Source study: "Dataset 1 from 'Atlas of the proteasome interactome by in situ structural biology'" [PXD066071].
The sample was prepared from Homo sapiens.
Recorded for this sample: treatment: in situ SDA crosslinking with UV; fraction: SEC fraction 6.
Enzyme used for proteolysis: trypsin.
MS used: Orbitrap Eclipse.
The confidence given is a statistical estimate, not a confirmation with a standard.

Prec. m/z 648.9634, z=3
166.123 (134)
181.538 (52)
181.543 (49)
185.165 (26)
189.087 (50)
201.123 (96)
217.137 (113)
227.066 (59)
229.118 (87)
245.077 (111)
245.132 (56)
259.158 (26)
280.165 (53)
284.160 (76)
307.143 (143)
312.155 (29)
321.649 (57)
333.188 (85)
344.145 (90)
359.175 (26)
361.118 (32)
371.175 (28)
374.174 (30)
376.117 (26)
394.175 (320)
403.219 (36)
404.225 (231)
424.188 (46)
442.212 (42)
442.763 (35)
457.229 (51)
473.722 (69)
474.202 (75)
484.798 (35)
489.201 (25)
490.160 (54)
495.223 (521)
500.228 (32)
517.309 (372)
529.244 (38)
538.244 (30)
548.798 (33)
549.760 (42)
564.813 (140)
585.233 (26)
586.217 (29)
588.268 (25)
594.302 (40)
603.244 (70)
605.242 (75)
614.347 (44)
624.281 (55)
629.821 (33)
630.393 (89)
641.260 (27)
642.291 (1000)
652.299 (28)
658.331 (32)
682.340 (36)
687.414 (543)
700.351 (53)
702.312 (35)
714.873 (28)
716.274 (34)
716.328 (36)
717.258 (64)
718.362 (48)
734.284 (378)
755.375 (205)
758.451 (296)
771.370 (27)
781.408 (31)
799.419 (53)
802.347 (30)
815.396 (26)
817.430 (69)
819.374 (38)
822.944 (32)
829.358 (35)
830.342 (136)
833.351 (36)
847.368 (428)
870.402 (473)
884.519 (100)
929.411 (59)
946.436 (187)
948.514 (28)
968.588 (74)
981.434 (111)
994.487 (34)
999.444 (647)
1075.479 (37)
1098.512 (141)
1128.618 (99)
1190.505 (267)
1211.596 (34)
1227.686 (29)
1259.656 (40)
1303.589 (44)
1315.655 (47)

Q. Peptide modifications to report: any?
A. Yes, as follows: carbamidomethylation on C15.

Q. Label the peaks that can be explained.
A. y5 at 642.291, y8 at 999.444, y4 at 495.223, y7 at 870.402, b7 at 847.368, b6 at 734.284, y3 at 394.175, b10 at 1190.505, y6 at 755.375, b8 at 946.436, y2 at 307.143, y9 at 1098.512, b7-NH3 at 830.342, a2 at 217.137, internal-ED at 245.077, y8-H2O at 981.434, internal-VE-CO at 201.123, internal-VED at 344.145, internal-VE at 229.118, b4 at 474.202, b5 at 605.242, b6-NH3 at 717.258, internal-ED-H2O at 227.066, b8-NH3 at 929.411, y5++ at 321.649, b2 at 245.132, y5-H2O at 624.281, internal-NDME at 490.160, internal-LVED at 457.229, internal-TS at 189.087, b11 at 1303.589, y9++ at 549.760, a7 at 819.374, b9 at 1075.479, b7-H2O at 829.358, y10 at 1211.596, b6-H2O at 716.274, y8++ at 500.228, internal-NDM at 361.118, internal-MEL at 374.174, b3 at 359.175, internal-DME at 376.117, internal-DMEL at 489.201

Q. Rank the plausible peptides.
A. MLNDMELVEDIFTSC(cam)K (confident)

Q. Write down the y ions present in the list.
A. y2, y3, y4, y5, y6, y7, y8, y9 and y10.